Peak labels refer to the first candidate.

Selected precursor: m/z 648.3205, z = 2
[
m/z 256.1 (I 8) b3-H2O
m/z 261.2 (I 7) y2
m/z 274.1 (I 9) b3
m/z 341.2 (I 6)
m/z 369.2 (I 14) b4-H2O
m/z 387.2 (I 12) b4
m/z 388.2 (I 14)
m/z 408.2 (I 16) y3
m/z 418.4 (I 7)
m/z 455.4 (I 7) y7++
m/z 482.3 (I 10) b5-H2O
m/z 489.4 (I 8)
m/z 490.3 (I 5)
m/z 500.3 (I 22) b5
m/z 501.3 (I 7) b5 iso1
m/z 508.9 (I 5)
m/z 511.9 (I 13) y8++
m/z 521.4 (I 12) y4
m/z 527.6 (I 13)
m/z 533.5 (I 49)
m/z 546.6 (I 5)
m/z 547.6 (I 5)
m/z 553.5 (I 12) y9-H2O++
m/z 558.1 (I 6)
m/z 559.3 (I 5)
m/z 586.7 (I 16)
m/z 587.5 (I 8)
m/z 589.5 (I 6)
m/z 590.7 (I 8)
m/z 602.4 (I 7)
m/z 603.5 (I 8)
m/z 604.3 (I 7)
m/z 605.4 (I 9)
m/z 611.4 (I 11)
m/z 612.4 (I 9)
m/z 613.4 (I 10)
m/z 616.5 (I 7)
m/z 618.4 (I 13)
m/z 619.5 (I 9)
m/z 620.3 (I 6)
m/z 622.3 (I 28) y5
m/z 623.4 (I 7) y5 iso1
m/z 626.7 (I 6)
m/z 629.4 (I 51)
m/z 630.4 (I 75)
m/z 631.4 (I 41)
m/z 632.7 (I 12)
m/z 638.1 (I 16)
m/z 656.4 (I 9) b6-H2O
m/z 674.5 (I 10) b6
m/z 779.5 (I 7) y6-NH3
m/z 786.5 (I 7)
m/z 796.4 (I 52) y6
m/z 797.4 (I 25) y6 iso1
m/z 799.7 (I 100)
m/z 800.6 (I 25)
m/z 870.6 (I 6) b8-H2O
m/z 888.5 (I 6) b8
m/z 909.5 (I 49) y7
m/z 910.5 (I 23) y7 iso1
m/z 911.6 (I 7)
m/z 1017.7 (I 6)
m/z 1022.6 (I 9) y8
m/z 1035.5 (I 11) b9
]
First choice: DGTILC[+71.0371]TLM[+15.9949]NK
Est. probability: 0.90
Mods: propionamide on C6 and oxidation on M9
Theoretical neutral mass: 1294.6261 Da
Error: +0.3 ppm
Explained intensity: 39%
Bond coverage: 7 of 10
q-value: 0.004
Protein's organism: Homo sapiens

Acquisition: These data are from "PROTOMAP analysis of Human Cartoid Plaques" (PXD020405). Organism(s): Homo sapiens. The study compares the proteome of ruptured (ulcerated) regions of human carotid atherosclerotic plaques with stable plaque tissue from the same specimens, using the PROTOMAP approach. Sample conditions: material: carotid atherosclerotic plaque tissue; clinical group: carotid atherosclerosis; method: SDS-PAGE in-gel tryptic digest, label-free LC-MS/MS; fraction: gel band 15. Protease used: trypsin. The method of fragmentation was CID. Fragment tolerance: 0.5 m/z.